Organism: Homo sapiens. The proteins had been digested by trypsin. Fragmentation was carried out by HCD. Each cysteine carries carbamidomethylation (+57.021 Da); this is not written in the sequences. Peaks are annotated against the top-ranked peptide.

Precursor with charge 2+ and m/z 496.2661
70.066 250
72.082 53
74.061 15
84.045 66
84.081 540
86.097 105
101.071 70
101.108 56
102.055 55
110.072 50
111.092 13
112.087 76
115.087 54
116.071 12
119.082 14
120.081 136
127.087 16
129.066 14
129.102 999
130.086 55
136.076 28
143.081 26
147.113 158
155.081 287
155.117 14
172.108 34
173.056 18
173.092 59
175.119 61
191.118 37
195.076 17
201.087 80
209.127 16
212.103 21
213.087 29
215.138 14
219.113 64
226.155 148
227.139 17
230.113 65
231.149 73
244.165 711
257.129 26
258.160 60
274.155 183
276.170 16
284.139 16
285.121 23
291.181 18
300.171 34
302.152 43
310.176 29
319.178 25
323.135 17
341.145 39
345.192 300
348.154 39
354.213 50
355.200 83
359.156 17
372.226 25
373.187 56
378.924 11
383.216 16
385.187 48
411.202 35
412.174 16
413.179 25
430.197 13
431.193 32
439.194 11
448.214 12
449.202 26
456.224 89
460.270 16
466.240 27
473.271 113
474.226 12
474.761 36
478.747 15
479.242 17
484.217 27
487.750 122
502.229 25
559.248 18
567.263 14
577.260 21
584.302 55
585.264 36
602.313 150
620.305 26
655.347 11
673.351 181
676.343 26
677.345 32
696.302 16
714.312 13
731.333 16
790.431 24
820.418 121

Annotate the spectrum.
imm(P) = 70.066 | imm(T) = 74.061 | imm(E-18) = 84.045 | imm(K-17) = 84.081 | imm(Q) = 101.071 | imm(K) = 101.108 | imm(E) = 102.055 | imm(F) = 120.081 | y1-18 = 129.102 | y1-17 = 130.086 | y1 = 147.113 | b1 = 172.108 | y2-18 = 226.155 | y2-17 = 227.139 | y2 = 244.165 | a2 = 291.181 | b2-17 = 302.152 | b2 = 319.178 | internal-ETQ-18 = 341.145 | internal-FAE = 348.154 | y3-18 = 354.213 | y3-17 = 355.200 | internal-ETQ = 359.156 | y3 = 372.226 | b3-17 = 373.187 | internal-FAET = 449.202 | y4 = 473.271 | prec-17(2+) = 487.750 | b4-17 = 502.229 | y5-18 = 584.302 | y5 = 602.313 | b5 = 620.305 | y6-18 = 655.347 | y6 = 673.351 | b6-17 = 731.333 | y7 = 820.418

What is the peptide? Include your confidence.
(carb)-KFAETQPK (99%)

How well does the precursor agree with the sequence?
Computed m/z 496.2640, giving +4.2 ppm error.

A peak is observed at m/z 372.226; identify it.
The peak at m/z 372.226 comes from y3, that is, the last 3 residues (QPK), charge 1+.

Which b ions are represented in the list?
b1, b2 and b5.

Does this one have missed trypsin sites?
After K1; 1 in total.